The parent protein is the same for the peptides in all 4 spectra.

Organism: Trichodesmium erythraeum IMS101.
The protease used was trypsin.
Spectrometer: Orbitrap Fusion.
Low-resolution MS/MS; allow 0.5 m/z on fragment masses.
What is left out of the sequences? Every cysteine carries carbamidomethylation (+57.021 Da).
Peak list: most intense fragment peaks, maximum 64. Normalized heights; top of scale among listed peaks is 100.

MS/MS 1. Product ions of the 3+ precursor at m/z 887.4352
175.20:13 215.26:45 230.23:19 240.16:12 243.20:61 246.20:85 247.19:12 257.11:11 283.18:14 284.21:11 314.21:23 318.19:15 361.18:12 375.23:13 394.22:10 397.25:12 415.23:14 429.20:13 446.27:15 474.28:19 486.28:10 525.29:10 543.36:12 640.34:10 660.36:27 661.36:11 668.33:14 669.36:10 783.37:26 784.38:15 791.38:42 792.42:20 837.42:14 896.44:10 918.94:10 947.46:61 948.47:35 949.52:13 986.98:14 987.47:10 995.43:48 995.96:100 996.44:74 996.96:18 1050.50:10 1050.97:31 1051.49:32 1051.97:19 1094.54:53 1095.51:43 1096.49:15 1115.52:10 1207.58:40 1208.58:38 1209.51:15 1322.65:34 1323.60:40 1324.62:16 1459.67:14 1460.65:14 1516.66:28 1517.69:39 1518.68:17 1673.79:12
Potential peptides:
1) LEATQQPGYGVGHDLFGVMWLDAR, probability 0.99
Marked peaks:
175.20 13 y1
215.26 45 a2
230.23 19 none
240.16 12 none
243.20 61 b2
246.20 85 y2
247.19 12 none
257.11 11 none
283.18 14 none
284.21 11 none
314.21 23 b3
318.19 15 none
361.18 12 y3
375.23 13 none
394.22 10 none
397.25 12 b4-H2O
415.23 14 b4
429.20 13 none
446.27 15 none
474.28 19 y4
486.28 10 none
525.29 10 b5-H2O
543.36 12 b5
640.34 10 none
660.36 27 y5
661.36 11 y5 iso1
668.33 14 none
669.36 10 none
783.37 26 none
784.38 15 none
791.38 42 y6
792.42 20 y6 iso1
837.42 14 none
896.44 10 none
918.94 10 y16^2
947.46 61 y8
948.47 35 y8 iso1
949.52 13 none
986.98 14 none
987.47 10 none
995.43 48 none
995.96 100 y18^2
996.44 74 none
996.96 18 none
1050.50 10 y19-H2O^2
1050.97 31 none
1051.49 32 none
1051.97 19 none
1094.54 53 y9
1095.51 43 y9 iso1
1096.49 15 none
1115.52 10 none
1207.58 40 y10
1208.58 38 y10 iso1
1209.51 15 none
1322.65 34 y11
1323.60 40 none
1324.62 16 none
1459.67 14 y12
1460.65 14 y12 iso1
1516.66 28 y13
1517.69 39 none
1518.68 17 none
1673.79 12 none

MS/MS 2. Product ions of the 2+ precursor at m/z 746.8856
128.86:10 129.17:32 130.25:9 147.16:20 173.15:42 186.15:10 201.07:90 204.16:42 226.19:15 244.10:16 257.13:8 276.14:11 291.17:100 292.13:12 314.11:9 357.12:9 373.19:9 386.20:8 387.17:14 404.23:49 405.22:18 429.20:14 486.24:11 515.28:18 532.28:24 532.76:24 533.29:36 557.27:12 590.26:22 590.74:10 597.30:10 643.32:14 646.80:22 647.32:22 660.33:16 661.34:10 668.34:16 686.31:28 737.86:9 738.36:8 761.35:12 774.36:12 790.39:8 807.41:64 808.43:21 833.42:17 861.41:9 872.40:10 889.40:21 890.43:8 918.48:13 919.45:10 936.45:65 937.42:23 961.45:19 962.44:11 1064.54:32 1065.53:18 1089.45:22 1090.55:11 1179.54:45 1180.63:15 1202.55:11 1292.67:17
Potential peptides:
1) AELDKEFQQISGK, probability 0.99
Marked peaks:
128.86 10 none
129.17 32 y1-H2O
130.25 9 none
147.16 20 y1
173.15 42 a2
186.15 10 y2-H2O
201.07 90 b2
204.16 42 y2
226.19 15 none
244.10 16 none
257.13 8 none
276.14 11 none
291.17 100 y3
292.13 12 none
314.11 9 b3
357.12 9 none
373.19 9 none
386.20 8 y4-H2O
387.17 14 y4-NH3
404.23 49 y4
405.22 18 y4 iso1
429.20 14 b4
486.24 11 none
515.28 18 y5-NH3
532.28 24 y5
532.76 24 none
533.29 36 y9^2
557.27 12 b5
590.26 22 y10^2
590.74 10 none
597.30 10 none
643.32 14 y6-NH3
646.80 22 y11^2
647.32 22 none
660.33 16 y6
661.34 10 none
668.34 16 b6-H2O
686.31 28 b6
737.86 9 prec-H2O^2
738.36 8 none
761.35 12 none
774.36 12 none
790.39 8 y7-NH3
807.41 64 y7
808.43 21 y7 iso1
833.42 17 b7
861.41 9 none
872.40 10 none
889.40 21 none
890.43 8 none
918.48 13 y8-H2O
919.45 10 none
936.45 65 y8
937.42 23 y8 iso1
961.45 19 b8
962.44 11 b8 iso1
1064.54 32 y9
1065.53 18 y9 iso1
1089.45 22 b9
1090.55 11 b9 iso1
1179.54 45 y10
1180.63 15 y10 iso1
1202.55 11 b10
1292.67 17 y11

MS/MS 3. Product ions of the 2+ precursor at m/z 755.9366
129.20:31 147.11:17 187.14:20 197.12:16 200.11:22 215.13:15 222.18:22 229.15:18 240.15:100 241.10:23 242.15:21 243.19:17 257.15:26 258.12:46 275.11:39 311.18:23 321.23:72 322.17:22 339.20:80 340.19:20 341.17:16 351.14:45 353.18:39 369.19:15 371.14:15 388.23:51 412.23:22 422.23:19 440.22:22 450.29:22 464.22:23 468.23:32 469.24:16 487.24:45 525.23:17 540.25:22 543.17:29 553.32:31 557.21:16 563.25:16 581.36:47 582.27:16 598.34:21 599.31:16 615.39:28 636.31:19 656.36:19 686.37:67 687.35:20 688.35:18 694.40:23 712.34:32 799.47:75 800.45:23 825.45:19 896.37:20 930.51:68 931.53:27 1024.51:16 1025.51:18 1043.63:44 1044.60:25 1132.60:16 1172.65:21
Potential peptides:
1) (-17.03)-QKVELMLAQVLQK, probability 0.99
Marked peaks:
129.20 31 none
147.11 17 y1
187.14 20 none
197.12 16 none
200.11 22 none
215.13 15 none
222.18 22 b2-H2O
229.15 18 none
240.15 100 b2
241.10 23 none
242.15 21 none
243.19 17 none
257.15 26 y2-H2O
258.12 46 y2-NH3
275.11 39 y2
311.18 23 a3
321.23 72 b3-H2O
322.17 22 none
339.20 80 b3
340.19 20 none
341.17 16 none
351.14 45 none
353.18 39 none
369.19 15 none
371.14 15 none
388.23 51 y3
412.23 22 none
422.23 19 none
440.22 22 a4
450.29 22 b4-H2O
464.22 23 none
468.23 32 b4
469.24 16 none
487.24 45 y4
525.23 17 none
540.25 22 none
543.17 29 none
553.32 31 none
557.21 16 none
563.25 16 b5-H2O
581.36 47 b5
582.27 16 b5 iso1
598.34 21 y5-NH3
599.31 16 none
615.39 28 y5
636.31 19 y11^2
656.36 19 none
686.37 67 y6
687.35 20 y6 iso1
688.35 18 none
694.40 23 b6-H2O
712.34 32 b6
799.47 75 y7
800.45 23 y7 iso1
825.45 19 b7
896.37 20 b8
930.51 68 y8
931.53 27 y8 iso1
1024.51 16 b9
1025.51 18 none
1043.63 44 y9
1044.60 25 y9 iso1
1132.60 16 none
1172.65 21 y10

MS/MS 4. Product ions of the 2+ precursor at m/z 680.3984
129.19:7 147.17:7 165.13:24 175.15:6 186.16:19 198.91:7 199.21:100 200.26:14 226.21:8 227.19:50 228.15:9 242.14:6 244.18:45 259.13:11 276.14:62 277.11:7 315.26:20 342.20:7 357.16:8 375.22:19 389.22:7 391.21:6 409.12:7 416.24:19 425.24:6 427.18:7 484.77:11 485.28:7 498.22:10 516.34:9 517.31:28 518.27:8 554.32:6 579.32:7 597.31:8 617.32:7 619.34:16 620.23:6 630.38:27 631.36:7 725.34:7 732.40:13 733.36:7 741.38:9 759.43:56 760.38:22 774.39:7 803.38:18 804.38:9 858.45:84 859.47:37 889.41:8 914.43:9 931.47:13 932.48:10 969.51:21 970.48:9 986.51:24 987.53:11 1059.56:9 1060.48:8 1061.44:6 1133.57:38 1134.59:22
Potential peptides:
1) LIFQVELTTAPK, probability 0.99
Marked peaks:
129.19 7 y1-H2O
147.17 7 y1
165.13 24 none
175.15 6 none
186.16 19 none
198.91 7 none
199.21 100 a2
200.26 14 none
226.21 8 y2-H2O
227.19 50 b2
228.15 9 none
242.14 6 none
244.18 45 y2
259.13 11 none
276.14 62 none
277.11 7 none
315.26 20 y3
342.20 7 none
357.16 8 none
375.22 19 none
389.22 7 none
391.21 6 none
409.12 7 none
416.24 19 y4
425.24 6 none
427.18 7 none
484.77 11 y9-H2O^2
485.28 7 b4-NH3
498.22 10 none
516.34 9 none
517.31 28 y5
518.27 8 y5 iso1
554.32 6 none
579.32 7 none
597.31 8 none
617.32 7 none
619.34 16 none
620.23 6 none
630.38 27 y6
631.36 7 y6 iso1
725.34 7 none
732.40 13 none
733.36 7 none
741.38 9 y7-H2O
759.43 56 y7
760.38 22 y7 iso1
774.39 7 none
803.38 18 none
804.38 9 none
858.45 84 y8
859.47 37 y8 iso1
889.41 8 none
914.43 9 none
931.47 13 none
932.48 10 none
969.51 21 y9-NH3
970.48 9 y9-NH3 iso1
986.51 24 y9
987.53 11 y9 iso1
1059.56 9 none
1060.48 8 none
1061.44 6 none
1133.57 38 y10
1134.59 22 y10 iso1

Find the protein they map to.
Methyltransferase type 12 (Tery_1776, Q114N9).

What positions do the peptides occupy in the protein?
LIFQVELTTAPK (277-288), AELDKEFQQISGK (332-344), QKVELMLAQVLQK (349-361), LEATQQPGYGVGHDLFGVMWLDAR (362-385).

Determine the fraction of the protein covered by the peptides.
Sequence coverage: 62/389 residues, 16%.